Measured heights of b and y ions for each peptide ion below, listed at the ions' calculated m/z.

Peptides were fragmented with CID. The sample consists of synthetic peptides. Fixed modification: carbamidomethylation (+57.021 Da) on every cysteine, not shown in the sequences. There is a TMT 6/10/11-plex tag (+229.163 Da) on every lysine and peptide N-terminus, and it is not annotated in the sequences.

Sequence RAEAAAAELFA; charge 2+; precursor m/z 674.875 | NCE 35
237.1234 40 y2
386.2713 10 b1
400.2348 30 b6++
435.7534 70 b7++
500.2747 639 b8++
556.8167 999 b9++
586.3510 30 b3
630.3509 579 b10++
657.3881 40 b4
728.4252 30 b5
799.4623 30 b6
870.4995 40 b7
999.5421 130 b8
1112.6261 120 b9

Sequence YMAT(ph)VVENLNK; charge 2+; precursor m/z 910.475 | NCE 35
376.2757 290 y1
393.2336 20 b1
473.2820 230 y6++
490.3187 140 y2
522.8162 90 y7++
524.2740 80 b2
595.3112 10 b3
603.4027 120 y3
613.3232 80 y8++
714.3620 160 y10++
717.4457 210 y4
776.3251 200 b4
846.4882 999 y5
875.3936 100 b5
945.5566 240 y6
974.4620 170 b6
1044.6251 180 y7
1103.5045 100 b7
1217.5475 130 b8
1225.6390 30 y8
1296.6761 110 y9
1330.6316 90 b9
1427.7167 20 y10
1444.6744 140 b10

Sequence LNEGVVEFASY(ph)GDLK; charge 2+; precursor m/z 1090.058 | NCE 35
343.2543 180 b1
376.2757 440 y1
457.2972 180 b2
489.3598 999 y2
531.7571 30 y7++
586.3398 370 b3
604.3867 90 y3
605.2913 40 y8++
643.3613 310 b4
661.4082 180 y4
669.8126 20 y9++
719.3469 80 y10++
742.4297 619 b5
797.3918 40 y12++
841.4981 549 b6
861.9131 110 y13++
904.4379 160 y5
918.9346 120 y14++
970.5406 799 b7
991.4699 699 y6
1062.5070 989 y7
1117.6091 350 b8
1188.6462 410 b9
1209.5754 500 y8
1275.6782 90 b10
1338.6180 110 y9
1437.6864 390 y10
1518.7079 70 b11
1536.7549 80 y11
1575.7294 90 b12
1593.7764 350 y12
1690.7563 669 b13
1722.8188 30 y13
1803.8403 180 b14
1836.8618 130 y14

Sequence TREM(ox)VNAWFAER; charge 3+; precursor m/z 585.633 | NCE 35
522.2671 400 y4
570.2687 400 y9++
690.8502 400 b9++
708.3464 200 y5
726.3688 599 b10++
779.3835 200 y6
790.8901 999 b11++

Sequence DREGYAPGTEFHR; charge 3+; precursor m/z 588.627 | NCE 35
175.1190 10 y1
230.1268 10 y3++
344.1848 20 b4++
422.2090 20 y7++
425.7165 10 b5++
459.2463 30 y3
461.2350 20 b6++
538.2722 20 b8++
567.7700 999 y10++
653.3173 50 b10++
710.3419 10 y12++
726.8515 40 b11++
746.3580 10 y6
795.3809 60 b12++
843.4108 30 y7
921.4628 10 b6

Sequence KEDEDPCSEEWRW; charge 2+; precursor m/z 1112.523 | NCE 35
547.2776 60 y3
587.4281 30 b1
676.3202 30 y4
716.4707 30 b2
831.4976 210 b3
839.3875 10 b10++
892.3948 20 y6
932.4272 10 b11++
960.5402 40 b4
1010.4777 70 b12++
1075.5671 999 b5
1149.4781 999 y8
1264.5051 20 y9
1393.5477 80 y10
1508.5747 20 y11
1548.7252 10 b9
1637.6173 10 y12
1677.7678 40 b10

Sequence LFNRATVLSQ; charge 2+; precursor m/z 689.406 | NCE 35
234.1084 130 y2
343.2543 160 b1
347.1925 30 y3
416.2556 50 b5++
444.7485 50 y8++
466.7794 150 b6++
490.3227 70 b2
516.3136 410 b7++
572.8557 849 b8++
604.3656 40 b3
616.3716 999 b9++
618.3457 20 y6
760.4667 60 b4
774.4468 30 y7
831.5038 40 b5
888.4897 110 y8
932.5515 80 b6
1031.6199 170 b7
1035.5582 300 y9
1144.7040 280 b8
1231.7361 160 b9

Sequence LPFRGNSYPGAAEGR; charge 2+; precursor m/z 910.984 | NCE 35
329.1694 39 y7++
343.2543 675 b1
361.1830 39 y3
432.2201 65 y4
440.3070 39 b2
454.2170 13 y9++
501.2901 130 b7++
503.2572 78 y5
511.2385 13 y10++
560.2787 104 y6
582.8218 130 b8++
587.3754 156 b3
617.7998 104 y12++
631.3481 78 b9++
657.3315 856 y7
659.8589 208 b10++
691.3340 26 y13++
695.3774 363 b11++
730.8960 597 b12++
739.8604 584 y14++
743.4766 324 b4
795.4173 649 b13++
800.4980 104 b5
820.3948 324 y8
823.9280 480 b14++
914.5410 39 b6
1001.5730 221 b7
1021.4697 169 y10
1078.4912 895 y11
1164.6364 726 b8
1234.5923 52 y12
1261.6891 39 b9
1318.7106 91 b10
1381.6608 52 y13
1389.7477 143 b11
1460.7848 156 b12
1478.7135 117 y14
1589.8274 999 b13
1646.8489 350 b14

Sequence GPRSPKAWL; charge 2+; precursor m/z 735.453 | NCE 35
287.1917 30 b1
540.3455 80 b3
541.3478 230 b6++
576.8663 410 b7++
592.3611 80 y8++
627.3776 50 b4
669.9059 999 b8++
724.4304 20 b5
746.4763 10 y4
843.5290 160 y5
930.5610 120 y6
1152.7253 20 b7
1183.7148 30 y8

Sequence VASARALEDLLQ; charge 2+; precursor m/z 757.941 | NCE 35
260.1605 10 y2
329.2386 30 b1
400.2757 20 b2
449.7872 20 b7++
487.3078 10 b3
514.7904 100 y9++
558.3448 10 b4
571.8220 999 b9++
628.3640 400 b10++
684.9061 699 b11++
714.4460 20 b5
730.3981 10 y6
898.5671 20 b7
1027.6097 20 b8
1028.5735 20 y9
1115.6055 30 y10
1142.6367 50 b9
1186.6426 80 y11
1255.7208 70 b10
1368.8048 80 b11

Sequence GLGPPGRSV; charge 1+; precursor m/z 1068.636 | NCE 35
361.2194 10 y3
400.2757 270 b2
418.2408 20 y4
457.2972 400 b3
515.2936 40 y5
554.3500 160 b4
612.3464 460 y6
651.4027 50 b5
669.3679 330 y7
708.4242 210 b6
782.4519 160 y8
864.5253 999 b7
951.5573 430 b8

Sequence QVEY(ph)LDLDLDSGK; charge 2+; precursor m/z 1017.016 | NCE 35
358.2288 70 b1
376.2757 40 y1
433.2972 30 y2
457.2972 120 b2
520.3292 310 y3
586.3398 100 b3
635.3562 60 y4
748.4402 270 y5
788.8709 140 y11++
829.3694 240 b4
863.4672 90 y6
942.4535 90 b5
976.5513 999 y7
1057.4805 260 b6
1091.5781 80 y8
1170.5646 60 b7
1204.6622 60 y9
1285.5914 230 b8
1398.6755 30 b9
1447.6919 50 y10
1513.7025 170 b10
1576.7345 150 y11
1657.7560 20 b12
1675.8029 60 y12

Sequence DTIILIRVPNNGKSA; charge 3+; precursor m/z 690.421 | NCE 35
345.1971 253 b1
353.2083 30 y5++
446.2448 164 b2
458.7561 134 y7++
508.2903 45 y8++
527.8447 656 b7++
534.3448 60 y3
559.3289 328 b3
577.3790 194 b8++
586.3409 119 y9++
591.3663 179 y4
625.9053 89 b9++
642.8829 164 y10++
672.4130 522 b4
682.9268 60 b10++
699.4249 134 y11++
705.4092 119 y5
739.9482 89 b11++
755.9670 507 y12++
768.4590 45 b12++
785.4970 522 b5
812.5090 328 y13++
819.4522 119 y6
863.0328 999 y14++
898.5811 224 b6
916.5049 910 y7
947.0880 45 b13++
1015.5734 224 y8
1054.6823 45 b7
1153.7506 75 b8
1171.6744 15 y9

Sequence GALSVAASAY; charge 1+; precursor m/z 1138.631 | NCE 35
358.2288 80 b2
471.3128 210 b3
558.3448 450 b4
657.4133 539 b5
728.4504 889 b6
781.4091 10 y8
799.4875 999 b7
886.5195 839 b8
957.5566 440 b9